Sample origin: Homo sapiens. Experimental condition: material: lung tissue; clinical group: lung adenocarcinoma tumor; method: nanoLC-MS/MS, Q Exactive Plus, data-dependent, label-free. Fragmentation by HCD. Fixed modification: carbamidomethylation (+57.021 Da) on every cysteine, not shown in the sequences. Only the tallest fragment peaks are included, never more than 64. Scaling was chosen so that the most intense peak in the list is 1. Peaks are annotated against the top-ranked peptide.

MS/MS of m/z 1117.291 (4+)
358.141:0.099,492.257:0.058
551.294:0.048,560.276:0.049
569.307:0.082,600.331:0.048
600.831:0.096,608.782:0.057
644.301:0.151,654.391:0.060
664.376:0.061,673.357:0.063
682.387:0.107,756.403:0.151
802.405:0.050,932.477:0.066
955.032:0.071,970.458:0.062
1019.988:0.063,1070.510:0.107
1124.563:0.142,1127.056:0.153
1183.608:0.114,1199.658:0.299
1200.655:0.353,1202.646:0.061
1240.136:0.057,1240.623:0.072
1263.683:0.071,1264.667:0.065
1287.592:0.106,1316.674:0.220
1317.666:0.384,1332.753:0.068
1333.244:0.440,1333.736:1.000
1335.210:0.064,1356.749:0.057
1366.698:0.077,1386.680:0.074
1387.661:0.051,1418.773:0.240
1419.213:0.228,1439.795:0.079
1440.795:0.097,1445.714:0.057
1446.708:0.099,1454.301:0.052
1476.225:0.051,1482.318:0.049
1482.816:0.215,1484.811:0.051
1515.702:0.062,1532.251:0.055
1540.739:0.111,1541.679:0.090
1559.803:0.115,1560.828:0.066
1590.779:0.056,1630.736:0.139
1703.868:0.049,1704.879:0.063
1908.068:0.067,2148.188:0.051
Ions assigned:
m/z 358.141: int. PME
m/z 608.782: b12²⁺
m/z 644.301: b13²⁺
m/z 756.403: b7
m/z 970.458: y16²⁺
m/z 1019.988: y17²⁺
m/z 1070.510: y18²⁺
m/z 1124.563: y9
m/z 1127.056: y19²⁺
m/z 1183.608: y20²⁺
m/z 1240.136: y21²⁺
m/z 1287.592: b13
m/z 1366.698: y11
m/z 1386.680: b14
m/z 1476.225: y25²⁺
m/z 1515.702: b15
m/z 1540.739: y26²⁺
m/z 1630.736: b16
Best hit: TLFSHAVSSN[Deamidated]GNAVEDPMEILITVTDQNDNKPEFTQEVFK (prob. 0.75) or TLFSHAVSSNGN[Deamidated]AVEDPMEILITVTDQNDNKPEFTQEVFK (prob. 0.10)
The doubt is over which residue is modified.
Observed mass: 4465.135 Da